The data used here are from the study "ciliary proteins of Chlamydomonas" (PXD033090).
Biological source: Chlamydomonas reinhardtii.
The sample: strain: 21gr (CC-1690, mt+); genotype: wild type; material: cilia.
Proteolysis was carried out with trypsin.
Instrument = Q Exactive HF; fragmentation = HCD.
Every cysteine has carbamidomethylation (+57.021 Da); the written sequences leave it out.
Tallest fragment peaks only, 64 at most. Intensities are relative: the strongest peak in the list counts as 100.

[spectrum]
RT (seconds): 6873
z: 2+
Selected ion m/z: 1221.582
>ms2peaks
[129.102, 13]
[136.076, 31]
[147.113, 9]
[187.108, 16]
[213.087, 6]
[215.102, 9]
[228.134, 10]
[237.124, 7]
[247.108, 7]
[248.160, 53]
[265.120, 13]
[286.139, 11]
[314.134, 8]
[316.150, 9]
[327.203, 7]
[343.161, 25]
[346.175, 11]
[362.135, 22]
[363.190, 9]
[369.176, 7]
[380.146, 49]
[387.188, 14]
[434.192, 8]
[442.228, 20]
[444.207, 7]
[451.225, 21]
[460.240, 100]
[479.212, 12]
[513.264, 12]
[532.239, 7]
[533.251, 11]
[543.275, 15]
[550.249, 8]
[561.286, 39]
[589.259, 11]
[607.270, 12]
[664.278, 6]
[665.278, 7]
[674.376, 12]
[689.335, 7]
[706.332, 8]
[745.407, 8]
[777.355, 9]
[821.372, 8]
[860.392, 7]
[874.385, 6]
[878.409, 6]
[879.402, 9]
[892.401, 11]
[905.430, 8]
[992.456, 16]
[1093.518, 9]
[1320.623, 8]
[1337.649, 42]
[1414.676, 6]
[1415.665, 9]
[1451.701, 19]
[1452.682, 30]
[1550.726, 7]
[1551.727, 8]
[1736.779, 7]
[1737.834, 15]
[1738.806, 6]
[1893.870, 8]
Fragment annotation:
| m/z | ion |
|---|---|
| 129.10 | y1-18 |
| 136.08 | Imm-Y |
| 147.11 | y1 |
| 187.11 | internal DV-28 |
| 213.09 | internal PD |
| 215.10 | internal DV |
| 228.13 | internal VAG |
| 237.12 | a2 |
| 247.11 | b2-18 |
| 248.16 | y2 |
| 265.12 | b2 |
| 286.14 | internal DVA |
| 314.13 | internal TPD |
| 316.15 | internal TDV |
| 327.20 | internal VAGV |
| 343.16 | internal DVAG |
| 346.18 | internal PFT |
| 362.14 | b3-18 |
| 363.19 | y3 |
| 380.15 | b3 |
| 387.19 | internal TDVA |
| 442.23 | y4-18 |
| 460.24 | y4 |
| 479.21 | b4 |
| 532.24 | b5-18 |
| 543.28 | y5-18 |
| 550.25 | b5 |
| 561.29 | y5 |
| 589.26 | b6-18 |
| 607.27 | b6 |
| 664.28 | internal PFTSCA |
| 674.38 | y6 |
| 706.33 | b7 |
| 745.41 | y7 |
| 821.37 | b8 |
| 860.39 | y16-17^2 |
| 874.39 | b9-18 |
| 892.40 | b9 |
| 905.43 | y8 |
| 992.46 | y9 |
| 1093.52 | y10 |
| 1320.62 | y12-17 |
| 1337.65 | y12 |
| 1451.70 | y13 |
| 1550.73 | y14 |
| 1551.73 | y14 M+1 |
Plausible peptides:
- YTDVAGVDAVNPFTSCALTPDTK - 99%
Modifications: only the fixed ones
Molecular formula: C106H164N26O38S
Calculated monoisotopic mass: 2441.1421 Da
Explained intensity: 80%
Bond coverage: 20 of 22
Neutral mass: 2441.149 Da
Residues whose order the peaks leave open: Y1-T2, P12-F13